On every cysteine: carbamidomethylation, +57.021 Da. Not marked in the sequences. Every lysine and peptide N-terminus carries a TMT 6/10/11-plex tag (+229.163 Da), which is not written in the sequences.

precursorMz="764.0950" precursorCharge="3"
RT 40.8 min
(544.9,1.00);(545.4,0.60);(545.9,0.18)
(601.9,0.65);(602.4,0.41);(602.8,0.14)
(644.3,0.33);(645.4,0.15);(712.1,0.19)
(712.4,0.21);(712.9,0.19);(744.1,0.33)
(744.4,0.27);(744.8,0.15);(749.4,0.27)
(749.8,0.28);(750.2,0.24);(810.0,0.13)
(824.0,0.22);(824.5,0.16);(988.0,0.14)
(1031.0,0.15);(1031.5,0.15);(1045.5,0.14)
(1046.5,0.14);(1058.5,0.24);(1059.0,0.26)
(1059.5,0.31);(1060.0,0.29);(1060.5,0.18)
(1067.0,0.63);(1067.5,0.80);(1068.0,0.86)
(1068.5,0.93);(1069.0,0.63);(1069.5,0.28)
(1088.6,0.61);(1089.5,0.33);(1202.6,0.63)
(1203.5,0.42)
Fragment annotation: 644.3 y6+ | 1088.6 y8+ | 544.9 y8++ | 988.0 y14++ | 1202.6 b7+ | 601.9 b7++ | 824.0 b9++ | 1059.0 b14++ | 712.4 b5-H2O+ | 1089.5 y8+ 13C
Plausible peptides:
  SNQNGKDSKPSSTPR (probable, 90%)
Modified residues: only the fixed ones | Precursor error: -0.6 ppm | Share of listed intensity explained: 31% | Bond coverage: 4 of 14

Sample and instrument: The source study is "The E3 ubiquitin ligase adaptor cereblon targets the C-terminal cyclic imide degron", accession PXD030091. The study covers Homo sapiens and Bos taurus. The study maps C-terminal cyclic imide post-translational modifications in proteins and tests whether the E3 ligase adaptor cereblon recognises them as degrons. Proteomes of tissues (red blood cells, bovine lens) and human cell lines were profiled by TMT-labelled quantitative proteomics to see how cereblon regulates these modifications globally. The sample: strain: HEK293T; material: cultured cells; extract: tryptic peptides, high-pH reversed-phase fraction; fraction: 14. Proteins were digested with trypsin. Fragmentation by CID; spectra measured on Orbitrap Fusion Lumos. Fragment masses are of low resolution, good to about 0.5 m/z.